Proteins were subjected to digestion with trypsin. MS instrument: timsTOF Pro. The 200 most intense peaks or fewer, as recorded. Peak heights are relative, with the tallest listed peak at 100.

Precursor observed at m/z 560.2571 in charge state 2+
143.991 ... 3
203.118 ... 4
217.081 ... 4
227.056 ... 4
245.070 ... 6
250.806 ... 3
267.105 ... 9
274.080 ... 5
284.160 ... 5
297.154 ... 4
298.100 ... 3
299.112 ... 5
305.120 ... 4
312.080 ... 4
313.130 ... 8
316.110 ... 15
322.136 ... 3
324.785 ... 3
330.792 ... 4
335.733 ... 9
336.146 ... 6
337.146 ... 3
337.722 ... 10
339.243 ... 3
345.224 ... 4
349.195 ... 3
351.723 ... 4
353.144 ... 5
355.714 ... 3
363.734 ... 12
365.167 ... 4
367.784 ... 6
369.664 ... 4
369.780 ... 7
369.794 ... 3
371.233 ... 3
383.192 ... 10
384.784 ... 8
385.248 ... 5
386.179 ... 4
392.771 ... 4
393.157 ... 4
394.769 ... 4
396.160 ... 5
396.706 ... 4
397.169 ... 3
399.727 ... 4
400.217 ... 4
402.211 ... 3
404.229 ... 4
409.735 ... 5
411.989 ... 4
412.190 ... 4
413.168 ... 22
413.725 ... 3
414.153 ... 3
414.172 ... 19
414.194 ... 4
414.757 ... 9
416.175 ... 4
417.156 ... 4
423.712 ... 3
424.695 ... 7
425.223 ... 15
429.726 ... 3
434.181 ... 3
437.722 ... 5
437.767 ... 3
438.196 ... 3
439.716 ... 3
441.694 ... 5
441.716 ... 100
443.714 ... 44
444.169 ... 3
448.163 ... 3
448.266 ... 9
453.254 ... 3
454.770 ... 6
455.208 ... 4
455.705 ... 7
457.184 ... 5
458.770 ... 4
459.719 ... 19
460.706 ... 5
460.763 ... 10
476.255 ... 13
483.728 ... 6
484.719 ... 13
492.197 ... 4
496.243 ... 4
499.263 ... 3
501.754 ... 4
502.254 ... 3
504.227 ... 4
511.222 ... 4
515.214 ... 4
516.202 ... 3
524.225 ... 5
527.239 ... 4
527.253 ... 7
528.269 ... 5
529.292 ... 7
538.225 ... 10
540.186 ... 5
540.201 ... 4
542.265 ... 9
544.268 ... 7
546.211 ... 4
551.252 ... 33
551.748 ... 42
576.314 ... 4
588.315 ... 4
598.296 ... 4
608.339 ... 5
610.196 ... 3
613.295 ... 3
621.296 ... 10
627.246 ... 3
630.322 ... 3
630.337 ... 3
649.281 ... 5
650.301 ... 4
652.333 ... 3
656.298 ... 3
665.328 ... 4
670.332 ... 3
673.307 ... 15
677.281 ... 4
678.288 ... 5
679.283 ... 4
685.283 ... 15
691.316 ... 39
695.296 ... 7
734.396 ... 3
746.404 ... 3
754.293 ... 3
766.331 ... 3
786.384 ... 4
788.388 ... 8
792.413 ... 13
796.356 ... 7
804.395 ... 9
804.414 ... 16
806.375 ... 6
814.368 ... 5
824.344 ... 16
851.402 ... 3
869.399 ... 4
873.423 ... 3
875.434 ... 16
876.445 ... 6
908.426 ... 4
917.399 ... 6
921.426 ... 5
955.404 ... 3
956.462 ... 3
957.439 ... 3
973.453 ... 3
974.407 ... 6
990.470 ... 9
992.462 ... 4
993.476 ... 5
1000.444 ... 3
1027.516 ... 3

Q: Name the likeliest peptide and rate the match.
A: EDAIEHFMK [99%]

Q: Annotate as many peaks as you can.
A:
- a2, 217.081
- b3-H2O, 298.100
- b3, 316.110
- internal EHF, 414.172
- internal HFM, 416.175
- y3, 425.223
- y4-H2O, 544.268
- precursor-H2O^2, 551.252
- precursor-NH3^2, 551.748
- y5-H2O, 673.307
- b6-H2O, 677.281
- y5, 691.316
- b6, 695.296
- y6-H2O, 786.384
- y6, 804.414
- b7-H2O, 824.344
- y7, 875.434
- y7+i, 876.445
- b8-H2O, 955.404
- y8-NH3, 973.453
- y8, 990.470

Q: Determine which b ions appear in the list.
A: b3 and b6.

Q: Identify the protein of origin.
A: Poly [ADP-ribose] polymerase 1 (PARP1, P18493), residues 610 to 618.